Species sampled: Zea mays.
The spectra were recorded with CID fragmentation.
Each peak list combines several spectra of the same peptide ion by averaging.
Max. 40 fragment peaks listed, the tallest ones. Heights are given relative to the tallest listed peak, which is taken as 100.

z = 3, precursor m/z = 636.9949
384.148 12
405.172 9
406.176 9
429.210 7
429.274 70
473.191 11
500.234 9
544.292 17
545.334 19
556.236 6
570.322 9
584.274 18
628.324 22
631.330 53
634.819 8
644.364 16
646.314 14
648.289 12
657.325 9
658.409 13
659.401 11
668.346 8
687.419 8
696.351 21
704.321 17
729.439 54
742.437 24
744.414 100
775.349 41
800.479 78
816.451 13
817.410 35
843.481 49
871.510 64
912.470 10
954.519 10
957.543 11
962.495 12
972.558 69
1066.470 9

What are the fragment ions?
429.274,y_4
544.292,y_5 +D
631.330,y_6 +S
744.414,y_7 +L
843.481,y_8 +V
696.351,y_13^2+
817.410,y_15^2+ +EL
405.172,b_3 +FQE
704.321,b_6 +LGE
775.349,b_7 +A
1066.470,b_9 +YQ
954.519,y_9-17
500.234,b_4-18

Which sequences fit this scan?
FQELGEAYQVLSDPGKK - 99%

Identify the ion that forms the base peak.
The identity of the m/z 744.414 peak is y_7: the last 7 residues (LSDPGKK), charge 1+.